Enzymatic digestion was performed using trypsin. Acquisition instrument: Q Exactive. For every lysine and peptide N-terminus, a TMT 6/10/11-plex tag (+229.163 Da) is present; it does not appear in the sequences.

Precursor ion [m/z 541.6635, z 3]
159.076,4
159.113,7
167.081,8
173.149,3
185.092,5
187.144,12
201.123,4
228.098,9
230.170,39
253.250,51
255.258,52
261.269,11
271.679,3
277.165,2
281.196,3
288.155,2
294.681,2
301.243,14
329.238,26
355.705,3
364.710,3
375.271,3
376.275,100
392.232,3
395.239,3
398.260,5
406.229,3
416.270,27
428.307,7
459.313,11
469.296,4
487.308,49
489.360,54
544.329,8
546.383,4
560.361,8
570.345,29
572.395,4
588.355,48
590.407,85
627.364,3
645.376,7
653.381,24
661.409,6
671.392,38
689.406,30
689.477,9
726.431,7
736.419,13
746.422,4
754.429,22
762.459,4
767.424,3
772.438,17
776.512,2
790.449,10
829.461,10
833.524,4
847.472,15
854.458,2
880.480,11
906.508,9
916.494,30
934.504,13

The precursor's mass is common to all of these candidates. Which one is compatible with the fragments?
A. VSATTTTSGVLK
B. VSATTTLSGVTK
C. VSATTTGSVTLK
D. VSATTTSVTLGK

Candidate C, VSATTTGSVTLK.

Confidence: 99%
Peak identities: 159.076 internal-SA, 201.123 internal-VT, 230.170 intact tag, 288.155 internal-SVT, 301.243 a1, 329.238 b1, 376.275 y1, 398.260 b2-H2O, 416.270 b2, 459.313 a3, 469.296 b3-H2O, 487.308 b3, 489.360 y2, 560.361 a4, 570.345 b4-H2O, 572.395 y3-H2O, 588.355 b4, 590.407 y3, 661.409 a5, 671.392 b5-H2O, 689.406 b5, 689.477 y4, 762.459 a6, 772.438 b6-H2O, 776.512 y5, 790.449 b6, 829.461 b7-H2O, 833.524 y6, 847.472 b7, 906.508 a8, 916.494 b8-H2O, 934.504 b8